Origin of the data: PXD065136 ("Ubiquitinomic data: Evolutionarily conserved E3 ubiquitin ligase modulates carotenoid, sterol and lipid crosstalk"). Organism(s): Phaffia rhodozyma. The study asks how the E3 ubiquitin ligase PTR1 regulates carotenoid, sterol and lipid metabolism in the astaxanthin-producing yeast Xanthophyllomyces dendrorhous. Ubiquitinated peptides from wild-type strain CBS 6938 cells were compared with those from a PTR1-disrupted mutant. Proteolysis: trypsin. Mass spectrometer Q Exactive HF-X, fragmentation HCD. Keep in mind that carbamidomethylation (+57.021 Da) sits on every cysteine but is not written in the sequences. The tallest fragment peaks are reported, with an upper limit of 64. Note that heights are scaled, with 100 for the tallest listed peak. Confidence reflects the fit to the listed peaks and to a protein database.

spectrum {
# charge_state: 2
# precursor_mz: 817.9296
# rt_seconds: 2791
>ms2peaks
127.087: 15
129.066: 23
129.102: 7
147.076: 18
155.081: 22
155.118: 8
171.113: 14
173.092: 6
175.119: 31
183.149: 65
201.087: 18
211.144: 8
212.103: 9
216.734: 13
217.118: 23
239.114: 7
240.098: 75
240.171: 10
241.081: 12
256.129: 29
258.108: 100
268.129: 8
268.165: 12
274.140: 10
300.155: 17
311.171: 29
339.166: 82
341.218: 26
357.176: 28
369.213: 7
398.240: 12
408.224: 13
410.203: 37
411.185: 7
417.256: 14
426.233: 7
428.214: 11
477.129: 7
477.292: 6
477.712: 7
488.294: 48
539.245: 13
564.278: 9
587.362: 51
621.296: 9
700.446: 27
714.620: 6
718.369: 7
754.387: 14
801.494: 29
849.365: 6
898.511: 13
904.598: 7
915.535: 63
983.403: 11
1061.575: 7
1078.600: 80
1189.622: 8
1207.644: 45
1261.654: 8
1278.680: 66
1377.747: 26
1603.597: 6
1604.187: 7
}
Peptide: EQVAEYNTIVAK(gg)R (firm)
Modified residues: a diglycine remnant of ubiquitin on K12
Elemental formula: C70H115N21O24
Calculated mass: 1633.8424 Da
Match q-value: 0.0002
Source protein: 40S ribosomal protein S6 (A0A0F7SYU1)
Protein positions: 206-218
Observed mass: 1633.845 Da
Peak annotations:
175.119 → y1+
417.256 → y2+
488.294 → y3+
587.362 → y4+
700.446 → y5+
801.494 → y6+
915.535 → y7+
1078.600 → y8+
1207.644 → y9+
1278.680 → y10+
1377.747 → y11+
258.108 → b2+
357.176 → b3+
428.214 → b4+
898.511 → y7-NH3+
1061.575 → y8-NH3+
1189.622 → y9-H2O+
1261.654 → y10-NH3+
240.098 → b2-H2O+
241.081 → b2-NH3+
339.166 → b3-H2O+
410.203 → b4-H2O+
411.185 → b4-NH3+
539.245 → b5-H2O+
171.113 → internal VA
173.092 → internal AE-CO
201.087 → internal AE
300.155 → internal VAE